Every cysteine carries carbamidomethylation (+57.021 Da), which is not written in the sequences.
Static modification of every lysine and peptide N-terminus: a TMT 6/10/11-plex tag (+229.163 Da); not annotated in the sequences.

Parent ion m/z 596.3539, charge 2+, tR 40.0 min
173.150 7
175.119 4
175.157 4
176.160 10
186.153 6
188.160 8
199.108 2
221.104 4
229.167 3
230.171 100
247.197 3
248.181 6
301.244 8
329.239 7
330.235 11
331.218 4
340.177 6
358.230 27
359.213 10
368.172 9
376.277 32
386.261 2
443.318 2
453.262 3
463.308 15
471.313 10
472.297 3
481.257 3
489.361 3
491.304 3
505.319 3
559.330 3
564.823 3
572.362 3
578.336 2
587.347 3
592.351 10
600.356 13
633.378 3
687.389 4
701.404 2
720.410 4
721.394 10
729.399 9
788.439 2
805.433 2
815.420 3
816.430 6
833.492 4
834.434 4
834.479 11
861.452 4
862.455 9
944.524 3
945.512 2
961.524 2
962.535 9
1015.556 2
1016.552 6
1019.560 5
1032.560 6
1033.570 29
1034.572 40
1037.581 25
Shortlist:
  GALESEK	very strong, 99%
Mods: only the fixed ones | Theoretical neutral mass: 1190.6912 Da | Error: +1.7 ppm | Bonds covered: 6 of 6 | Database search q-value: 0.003 | Residues the ladder does not order: none
Peak annotations:
* 230.171 = whole tag
* 330.235 = a2
* 358.230 = b2
* 376.277 = y1
* 443.318 = a3
* 453.262 = y6++
* 471.313 = b3
* 505.319 = y2
* 572.362 = a4
* 587.347 = precursor-H2O++
* 592.351 = y3
* 600.356 = b4
* 687.389 = b5
* 721.394 = y4
* 788.439 = a6
* 816.430 = b6
* 834.479 = y5

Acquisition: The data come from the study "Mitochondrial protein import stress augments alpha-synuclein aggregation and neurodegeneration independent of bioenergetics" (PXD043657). Derived from Mus musculus. Conditions of this sample: material: spinal cord, Triton X-100 insoluble fraction; extract: 0.5% Triton X-100 insoluble fraction. Protein cleavage by trypsin. Data were collected on Orbitrap Fusion Lumos.